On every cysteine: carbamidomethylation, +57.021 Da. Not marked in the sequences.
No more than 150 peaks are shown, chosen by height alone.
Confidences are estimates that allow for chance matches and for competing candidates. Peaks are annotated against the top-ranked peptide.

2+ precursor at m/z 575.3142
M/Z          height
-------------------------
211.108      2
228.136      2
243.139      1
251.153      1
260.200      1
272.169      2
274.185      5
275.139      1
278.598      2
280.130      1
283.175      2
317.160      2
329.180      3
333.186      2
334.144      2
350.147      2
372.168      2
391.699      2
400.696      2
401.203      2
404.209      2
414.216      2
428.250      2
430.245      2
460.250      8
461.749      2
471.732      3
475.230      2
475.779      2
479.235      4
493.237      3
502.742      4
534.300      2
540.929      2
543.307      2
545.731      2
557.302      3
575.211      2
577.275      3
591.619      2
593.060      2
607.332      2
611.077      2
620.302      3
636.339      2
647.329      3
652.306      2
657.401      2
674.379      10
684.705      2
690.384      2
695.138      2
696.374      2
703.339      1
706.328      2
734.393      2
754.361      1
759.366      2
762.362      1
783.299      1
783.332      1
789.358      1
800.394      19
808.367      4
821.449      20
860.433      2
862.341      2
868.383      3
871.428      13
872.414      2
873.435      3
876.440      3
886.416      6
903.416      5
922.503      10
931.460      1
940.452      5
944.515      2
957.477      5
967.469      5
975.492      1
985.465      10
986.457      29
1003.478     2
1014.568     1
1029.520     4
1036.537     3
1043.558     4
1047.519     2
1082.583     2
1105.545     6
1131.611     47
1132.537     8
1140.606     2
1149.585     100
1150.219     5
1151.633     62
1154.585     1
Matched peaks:
ion	m/z
y2+	274.19
y4+	460.25
y5+	674.38
y6+	821.45
y7+	922.50
y7++	461.75
y8+	1036.54
b2+	228.14
b3+	329.18
b5+	690.38
b7+	876.44
b2-NH3+	211.11
Proposed sequence: LNTFK[hydroxyisobutyryl]ADVR
Confidence in the match: uncertain, 40%

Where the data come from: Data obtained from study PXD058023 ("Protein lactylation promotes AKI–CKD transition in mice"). This one is from Mus musculus. Experimental condition: material: kidney. The peptides result from digestion with trypsin. MS/MS acquired on timsTOF Pro. Note that fragments of known charge are reported as if singly charged.